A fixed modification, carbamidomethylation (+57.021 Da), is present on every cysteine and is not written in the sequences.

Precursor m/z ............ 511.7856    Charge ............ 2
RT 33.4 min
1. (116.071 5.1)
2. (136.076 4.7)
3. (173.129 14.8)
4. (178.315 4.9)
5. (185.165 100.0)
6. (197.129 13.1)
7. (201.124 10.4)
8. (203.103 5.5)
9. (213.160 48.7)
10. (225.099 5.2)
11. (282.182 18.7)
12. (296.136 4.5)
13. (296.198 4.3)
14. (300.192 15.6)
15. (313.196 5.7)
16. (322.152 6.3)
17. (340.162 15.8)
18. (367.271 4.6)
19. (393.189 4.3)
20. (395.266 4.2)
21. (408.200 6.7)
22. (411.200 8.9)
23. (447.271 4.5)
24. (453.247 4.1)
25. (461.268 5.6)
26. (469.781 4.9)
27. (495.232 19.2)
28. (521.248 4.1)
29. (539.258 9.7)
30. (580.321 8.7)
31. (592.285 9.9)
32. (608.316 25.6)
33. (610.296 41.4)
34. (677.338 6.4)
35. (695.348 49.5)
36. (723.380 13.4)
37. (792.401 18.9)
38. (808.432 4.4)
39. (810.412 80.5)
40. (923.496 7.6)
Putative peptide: VLSIAQAHSP - 99%
Mods: none; Error: +1.0 ppm; Intensity explained: 74%; Cleavages seen: 9 of 9; From protein: Monocyte differentiation antigen CD14 (CD14, P08571); Organism: Homo sapiens; Observed mass: 1021.557 Da
Assigned peaks: 116.071 is y1 | 173.129 is int. LS-CO | 185.165 is a2 | 201.124 is int. LS | 203.103 is y2 | 213.160 is b2 | 225.099 is int. HS | 282.182 is b3-H2O | 296.136 is int. AHS | 300.192 is b3 | 322.152 is y3-H2O | 340.162 is y3 | 393.189 is y4-H2O | 395.266 is b4-H2O | 408.200 is int. AQAH | 411.200 is y4 | 453.247 is y9-H2O 2+ | 521.248 is y5-H2O | 539.258 is y5 | 592.285 is y6-H2O | 610.296 is y6 | 723.380 is y7 | 792.401 is y8-H2O | 810.412 is y8 | 923.496 is y9

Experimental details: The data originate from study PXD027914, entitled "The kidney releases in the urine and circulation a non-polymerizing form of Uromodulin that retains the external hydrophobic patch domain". Sample origin: Homo sapiens. Recorded for this sample: method: Orbitrap Fusion Lumos, trypsin digest, EThcD. Digestion protease: trypsin. The spectra were recorded with HCD fragmentation.